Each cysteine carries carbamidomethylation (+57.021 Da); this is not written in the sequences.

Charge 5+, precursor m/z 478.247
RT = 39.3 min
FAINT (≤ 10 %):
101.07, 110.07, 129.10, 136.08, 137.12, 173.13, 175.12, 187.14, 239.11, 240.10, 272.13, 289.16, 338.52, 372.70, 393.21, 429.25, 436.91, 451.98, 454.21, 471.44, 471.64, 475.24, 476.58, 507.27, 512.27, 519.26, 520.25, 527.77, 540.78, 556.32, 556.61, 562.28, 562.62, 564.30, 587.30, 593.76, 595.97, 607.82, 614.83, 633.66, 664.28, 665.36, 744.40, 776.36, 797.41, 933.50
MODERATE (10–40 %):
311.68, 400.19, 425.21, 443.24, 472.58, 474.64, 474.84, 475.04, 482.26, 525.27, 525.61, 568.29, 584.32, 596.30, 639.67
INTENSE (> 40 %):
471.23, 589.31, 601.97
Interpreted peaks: 175.12 y1 +R, 540.78 y8^2+, 482.26 y11^3+ +HAR, 525.27 y12^3+ +E, 568.29 y13^3+ +E, 601.97 y14^3+ +T, 639.67 y15^3+ +L, 272.13 b2 +RD, 400.19 b3 +Q, 471.23 b4 +A, 584.32 b5 +L, 556.32 y4-17, 454.21 b4-17, 443.24 a4, 474.64 p-18^5+, 474.84 p-17^5+, 101.07 Imm-Q, 110.07 Imm-H, 475.04 p-17^5+ isotope, 475.24 p-17^5+ 2nd isotope, 525.61 y12^3+ isotope
Sequence: RDQALTEEHARQQHNERLR
Estimated probability: 99%
Explained intensity: 57%
Cleavages seen: 9 of 18
Protein match: Alpha-actinin-1 (ACTN1, P12814)
Neutral mass: 2386.199 Da

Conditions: Species sampled: Homo sapiens. Recorded for this sample: material: FFPE prostate tissue; extract: whole cell protein extract; method: super-SILAC spike-in, SAX fractionation, Q Exactive. Enzyme: trypsin. Fragmentation | HCD.